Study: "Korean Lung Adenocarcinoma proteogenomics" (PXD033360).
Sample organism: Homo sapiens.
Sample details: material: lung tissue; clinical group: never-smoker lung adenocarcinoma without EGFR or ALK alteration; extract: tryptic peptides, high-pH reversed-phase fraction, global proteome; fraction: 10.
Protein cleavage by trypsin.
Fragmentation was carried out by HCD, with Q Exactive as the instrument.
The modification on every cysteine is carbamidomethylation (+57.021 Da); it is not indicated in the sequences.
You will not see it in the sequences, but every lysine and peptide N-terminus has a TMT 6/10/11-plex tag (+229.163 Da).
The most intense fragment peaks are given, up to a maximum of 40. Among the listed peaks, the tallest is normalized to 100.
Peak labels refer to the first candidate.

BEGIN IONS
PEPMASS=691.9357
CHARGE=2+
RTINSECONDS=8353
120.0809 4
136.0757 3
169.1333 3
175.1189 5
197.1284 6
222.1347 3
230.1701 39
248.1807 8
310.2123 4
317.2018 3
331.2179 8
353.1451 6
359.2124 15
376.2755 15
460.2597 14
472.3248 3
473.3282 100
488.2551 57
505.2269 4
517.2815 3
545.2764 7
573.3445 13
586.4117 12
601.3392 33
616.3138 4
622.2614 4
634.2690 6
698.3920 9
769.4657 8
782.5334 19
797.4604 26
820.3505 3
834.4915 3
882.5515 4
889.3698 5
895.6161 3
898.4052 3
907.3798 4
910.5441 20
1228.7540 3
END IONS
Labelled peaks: 376.2755 is y_1, 473.3282 is y_2, 586.4117 is y_3, 782.5334 is y_5, 895.6161 is y_6, 359.2124 is b_1, 488.2551 is b_2, 601.3392 is b_3, 698.3920 is b_4, 797.4604 is b_5, 910.5441 is b_6, 331.2179 is a_1, 460.2597 is a_2, 573.3445 is a_3, 769.4657 is a_5, 882.5515 is a_6, 169.1333 is internal PV-CO, 197.1284 is internal PV, 310.2123 is internal LPV, 230.1701 is intact tag
Peptide call: EELPVIPK [very strong]
Mods: only the fixed ones
Molecular formula: C59[13C]8H113N11[15N]2O17
Calculated monoisotopic mass: 1381.8586 Da
Protein: Coiled-coil domain-containing protein 86 (CCDC86, Q9H6F5)
Taxon: Homo sapiens